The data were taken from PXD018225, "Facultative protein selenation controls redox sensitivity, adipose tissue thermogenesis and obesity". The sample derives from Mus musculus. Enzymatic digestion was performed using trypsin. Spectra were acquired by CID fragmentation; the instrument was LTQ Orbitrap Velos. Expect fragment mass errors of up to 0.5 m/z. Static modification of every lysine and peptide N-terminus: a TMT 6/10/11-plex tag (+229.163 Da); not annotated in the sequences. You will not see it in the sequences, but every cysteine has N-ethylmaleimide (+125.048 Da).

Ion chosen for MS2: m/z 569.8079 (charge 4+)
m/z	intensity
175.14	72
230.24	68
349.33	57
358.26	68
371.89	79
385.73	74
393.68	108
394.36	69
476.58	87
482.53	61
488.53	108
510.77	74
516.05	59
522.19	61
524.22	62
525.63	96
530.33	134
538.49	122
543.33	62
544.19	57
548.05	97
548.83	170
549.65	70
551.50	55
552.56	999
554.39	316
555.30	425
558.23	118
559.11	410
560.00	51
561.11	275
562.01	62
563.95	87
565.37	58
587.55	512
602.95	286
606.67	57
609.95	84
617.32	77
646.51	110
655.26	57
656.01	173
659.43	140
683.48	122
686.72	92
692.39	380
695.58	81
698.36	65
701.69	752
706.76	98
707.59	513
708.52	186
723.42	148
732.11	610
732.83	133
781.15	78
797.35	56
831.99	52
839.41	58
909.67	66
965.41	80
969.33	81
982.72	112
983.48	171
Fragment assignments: 175.14 y1, 230.24 y3++, 488.53 y10+++, 552.56 y7++, 554.39 b9+++, 555.30 y12+++, 587.55 b7++, 609.95 y8++, 617.32 y5, 656.01 b12+++, 683.48 y9++, 698.36 b3-NH3, 701.69 b13+++, 732.11 y10++, 797.35 b4-NH3, 831.99 y12++, 909.67 b11++, 983.48 b12++
Candidate: RCTVPFDKETGFHR (99%)
Modifications: only the fixed ones
Elemental formula: C96[13C]8H160N26[15N]2O27S
Mass error: +3.8 ppm
Matched intensity: 46%
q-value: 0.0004
From protein: SRA stem-loop-interacting RNA-binding protein, mitochondrial (Slirp, Q9D8T7)
Position in protein: 47-60
Measured neutral mass: 2275.202 Da